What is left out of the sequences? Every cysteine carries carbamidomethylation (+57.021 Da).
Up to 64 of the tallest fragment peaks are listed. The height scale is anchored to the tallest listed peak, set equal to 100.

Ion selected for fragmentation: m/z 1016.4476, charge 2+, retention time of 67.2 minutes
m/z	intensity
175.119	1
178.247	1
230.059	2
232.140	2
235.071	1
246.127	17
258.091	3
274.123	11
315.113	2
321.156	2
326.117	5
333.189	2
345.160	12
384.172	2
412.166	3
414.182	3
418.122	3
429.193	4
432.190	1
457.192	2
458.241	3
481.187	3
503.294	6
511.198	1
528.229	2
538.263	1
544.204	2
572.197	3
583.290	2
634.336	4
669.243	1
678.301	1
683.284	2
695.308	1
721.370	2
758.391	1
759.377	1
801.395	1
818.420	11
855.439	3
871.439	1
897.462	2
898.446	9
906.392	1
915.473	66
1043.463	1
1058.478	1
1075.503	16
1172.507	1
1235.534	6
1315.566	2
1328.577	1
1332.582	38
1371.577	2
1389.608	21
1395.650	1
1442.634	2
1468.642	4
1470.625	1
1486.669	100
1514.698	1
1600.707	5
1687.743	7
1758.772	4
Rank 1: CLASNPGPCCPPSMGLTGR
Certainty: very strong, 99%
Modified residues: only the fixed ones
Calculated monoisotopic mass: 2030.8795 Da
Explained intensity: 89%
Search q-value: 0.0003
Precursor neutral mass: 2030.881 Da
Cleavage: one end was not made by the enzyme
Residues the ladder does not order: C1-L2, G15-L16
Fragment ions:
175.119	1	y1
178.247	1	?
230.059	2	?
232.140	2	y2
235.071	1	?
246.127	17	a2
258.091	3	PC internal
274.123	11	b2
315.113	2	GPC internal
321.156	2	?
326.117	5	?
333.189	2	y3
345.160	12	b3
384.172	2	?
412.166	3	PGPC internal
414.182	3	b4-H2O
418.122	3	PCC internal
429.193	4	?
432.190	1	b4
457.192	2	?
458.241	3	y9^2+
481.187	3	?
503.294	6	y5
511.198	1	?
528.229	2	b5-H2O
538.263	1	?
544.204	2	?
572.197	3	PGPCC internal
583.290	2	PPSMGL internal
634.336	4	y6
669.243	1	?
678.301	1	?
683.284	2	b7-NH3
695.308	1	y13^2+
721.370	2	y7
758.391	1	?
759.377	1	?
801.395	1	y8-NH3
818.420	11	y8
855.439	3	?
871.439	1	?
897.462	2	y9-H2O
898.446	9	y9-NH3
906.392	1	?
915.473	66	y9
1043.463	1	?
1058.478	1	y10-NH3
1075.503	16	y10
1172.507	1	?
1235.534	6	y11
1315.566	2	y12-NH3
1328.577	1	?
1332.582	38	y12
1371.577	2	?
1389.608	21	y13
1395.650	1	?
1442.634	2	?
1468.642	4	y14-H2O
1470.625	1	?
1486.669	100	y14
1514.698	1	?
1600.707	5	y15
1687.743	7	y16
1758.772	4	y17

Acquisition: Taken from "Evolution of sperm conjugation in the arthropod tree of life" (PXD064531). Sample conditions: organism: Cuerna striata; material: spermatostyles (pooled from several males); extract: SDS-PAGE gel slice, in-gel tryptic digest; fraction: gel slice 4. The proteins had been digested by trypsin. Acquisition was done on Orbitrap Fusion Lumos.